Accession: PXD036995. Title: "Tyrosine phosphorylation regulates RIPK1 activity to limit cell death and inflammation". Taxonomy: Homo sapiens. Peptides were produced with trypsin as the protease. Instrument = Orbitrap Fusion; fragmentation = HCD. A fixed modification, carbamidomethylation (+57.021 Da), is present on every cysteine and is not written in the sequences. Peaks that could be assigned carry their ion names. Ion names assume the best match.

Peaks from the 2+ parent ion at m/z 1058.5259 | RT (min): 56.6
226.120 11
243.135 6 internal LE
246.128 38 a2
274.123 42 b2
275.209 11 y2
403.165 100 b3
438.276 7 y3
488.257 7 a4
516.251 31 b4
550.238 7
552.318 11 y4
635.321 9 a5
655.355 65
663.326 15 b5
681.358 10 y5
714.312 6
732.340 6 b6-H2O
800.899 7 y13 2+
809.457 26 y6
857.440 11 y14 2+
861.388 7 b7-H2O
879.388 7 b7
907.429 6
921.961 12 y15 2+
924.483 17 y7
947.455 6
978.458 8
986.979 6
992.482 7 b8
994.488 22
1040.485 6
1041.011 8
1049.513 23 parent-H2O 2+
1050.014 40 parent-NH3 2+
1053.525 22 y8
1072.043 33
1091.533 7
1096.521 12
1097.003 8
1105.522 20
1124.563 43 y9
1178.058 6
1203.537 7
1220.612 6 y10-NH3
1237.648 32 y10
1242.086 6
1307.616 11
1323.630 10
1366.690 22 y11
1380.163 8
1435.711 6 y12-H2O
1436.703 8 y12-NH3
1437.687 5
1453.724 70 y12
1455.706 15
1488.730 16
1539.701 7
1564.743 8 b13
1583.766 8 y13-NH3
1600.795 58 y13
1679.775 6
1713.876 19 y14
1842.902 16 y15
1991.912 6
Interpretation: CLELFSELAEDKENYKK (99%)
Calculated mass: 2115.0194 Da; Precursor mass error: +8.4 ppm; Cleavages seen: 14 of 16; Organism: Homo sapiens; Precursor neutral mass: 2115.037 Da